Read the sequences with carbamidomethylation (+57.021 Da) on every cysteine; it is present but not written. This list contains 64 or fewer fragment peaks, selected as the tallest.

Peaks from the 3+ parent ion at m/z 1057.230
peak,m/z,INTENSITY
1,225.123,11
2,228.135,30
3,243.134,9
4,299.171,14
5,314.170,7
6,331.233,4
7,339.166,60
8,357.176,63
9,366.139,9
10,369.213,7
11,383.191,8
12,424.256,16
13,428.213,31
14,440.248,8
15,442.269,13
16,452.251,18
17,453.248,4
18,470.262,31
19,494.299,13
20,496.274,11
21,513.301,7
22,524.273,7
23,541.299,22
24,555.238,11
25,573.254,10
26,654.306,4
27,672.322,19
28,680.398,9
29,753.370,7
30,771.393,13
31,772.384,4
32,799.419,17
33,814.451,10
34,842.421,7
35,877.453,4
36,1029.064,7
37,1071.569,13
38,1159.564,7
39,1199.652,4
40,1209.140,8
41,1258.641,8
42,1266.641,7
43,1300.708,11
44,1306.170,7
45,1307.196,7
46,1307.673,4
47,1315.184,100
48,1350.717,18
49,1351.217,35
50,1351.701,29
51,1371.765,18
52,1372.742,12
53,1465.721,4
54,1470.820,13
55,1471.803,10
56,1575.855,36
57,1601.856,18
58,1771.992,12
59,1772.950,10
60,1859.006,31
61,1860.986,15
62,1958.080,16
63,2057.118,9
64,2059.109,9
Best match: EINLAPDSSSVVVSGLMVATKYEVSVYALK
Est. probability: 0.99
Other candidates: n/a
Modified residues: none; Elemental formula: C142H233N33O46S; Intensity explained: 65%; Bonds covered: 18 of 29; Source protein: Fibronectin (FN1, P02751); Location: 1858-1887; Species: Homo sapiens; Neutral mass: 3168.668 Da
Peak assignments:
y3 331.233
y4 494.299
y6 680.398
y9 1071.569
y10 1199.652
y11 1300.708
y12 1371.765
y13 1470.820
y14 1601.856
y16 1771.992
y17 1859.006
y18 1958.080
y19 2057.118
y19++ 1029.064
y23++ 1209.140
y25++ 1315.184
y26++ 1350.717
b2 243.134
b3 357.176
b4 470.262
b5 541.299
b7 753.370
y25-H2O++ 1306.170
b2-H2O 225.123
b3-H2O 339.166
b4-H2O 452.251
b5-NH3 524.273
a4 442.269
a5 513.301
int IN 228.135
int NLA 299.171
int PDSSSV 573.254
y26++ M+1 1351.217

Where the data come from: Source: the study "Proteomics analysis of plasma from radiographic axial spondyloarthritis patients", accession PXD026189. The sample under study is from Homo sapiens. Sample conditions: material: depleted plasma; treatment: adalimumab; clinical group: axial spondyloarthritis, non-responder. Digestion protease: trypsin. Data acquired on Q Exactive HF.